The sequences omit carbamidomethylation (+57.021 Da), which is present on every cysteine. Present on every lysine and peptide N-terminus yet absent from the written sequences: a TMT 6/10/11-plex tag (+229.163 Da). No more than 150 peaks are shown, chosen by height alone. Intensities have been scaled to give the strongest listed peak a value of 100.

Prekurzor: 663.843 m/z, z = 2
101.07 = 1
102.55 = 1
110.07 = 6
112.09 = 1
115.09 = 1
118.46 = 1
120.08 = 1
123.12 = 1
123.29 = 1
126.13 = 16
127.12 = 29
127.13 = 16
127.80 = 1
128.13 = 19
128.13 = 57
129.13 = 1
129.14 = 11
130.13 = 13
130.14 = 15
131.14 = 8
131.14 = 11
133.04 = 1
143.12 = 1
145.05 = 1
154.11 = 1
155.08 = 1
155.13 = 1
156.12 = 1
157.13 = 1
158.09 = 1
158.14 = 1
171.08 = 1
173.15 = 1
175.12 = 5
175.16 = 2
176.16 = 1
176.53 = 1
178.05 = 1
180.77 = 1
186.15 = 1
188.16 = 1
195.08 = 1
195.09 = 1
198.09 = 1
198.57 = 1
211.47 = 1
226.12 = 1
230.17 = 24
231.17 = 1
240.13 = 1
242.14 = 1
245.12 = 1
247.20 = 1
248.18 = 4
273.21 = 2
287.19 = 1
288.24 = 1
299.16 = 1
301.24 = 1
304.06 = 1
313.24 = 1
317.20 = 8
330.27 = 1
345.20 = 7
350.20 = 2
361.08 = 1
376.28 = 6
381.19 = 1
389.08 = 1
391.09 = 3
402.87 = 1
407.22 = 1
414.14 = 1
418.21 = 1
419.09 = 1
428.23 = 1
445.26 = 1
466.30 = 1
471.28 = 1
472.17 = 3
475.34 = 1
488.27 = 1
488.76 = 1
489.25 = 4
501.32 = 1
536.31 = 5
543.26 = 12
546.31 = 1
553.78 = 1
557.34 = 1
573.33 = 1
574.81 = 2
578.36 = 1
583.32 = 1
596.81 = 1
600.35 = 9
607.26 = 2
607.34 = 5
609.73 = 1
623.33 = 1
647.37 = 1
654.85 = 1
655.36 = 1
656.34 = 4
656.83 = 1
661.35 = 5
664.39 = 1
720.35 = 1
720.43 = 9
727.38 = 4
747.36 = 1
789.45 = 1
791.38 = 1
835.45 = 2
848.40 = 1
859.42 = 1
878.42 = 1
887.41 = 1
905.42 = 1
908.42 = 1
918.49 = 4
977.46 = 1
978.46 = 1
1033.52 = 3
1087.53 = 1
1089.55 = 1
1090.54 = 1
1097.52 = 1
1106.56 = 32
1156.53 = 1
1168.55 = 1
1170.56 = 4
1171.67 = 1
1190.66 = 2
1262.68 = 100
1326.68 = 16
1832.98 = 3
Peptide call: DM[Oxidation]DLACK
ID confidence: good
Elemental formula: C49[13C]8H97N11[15N]2O18S2
Calculated monoisotopic mass: 1325.6725 Da
Matched intensity: 55%
Bond coverage: 6 of 6
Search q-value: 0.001
Taxon: Homo sapiens
Assignments:
128.13	tag reporter
127.12	tag reporter
230.17	intact tag
128.13	tag reporter
127.13	tag reporter
1326.68	p
126.13	tag reporter
130.14	tag reporter
130.13	tag reporter
543.26	b3-64
129.14	tag reporter
131.14	tag reporter
720.43	y4
317.20	a1
131.14	tag reporter
345.20	b1
376.28	y1
536.31	y2
607.34	y3
918.49	y6-64
727.38	b5-64
835.45	y5
607.26	b3
887.41	b6-64
231.17	intact tag+i
720.35	b4
791.38	b5
129.13	tag reporter
428.23	b2-64
133.04	imm(C(cam))

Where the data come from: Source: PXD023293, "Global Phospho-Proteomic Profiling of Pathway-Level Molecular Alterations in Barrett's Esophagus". Species: Homo sapiens. For digestion, trypsin was used. Which instrument? Q Exactive HF-X. Fragments with a clear isotope pattern were recalculated as singly charged ions.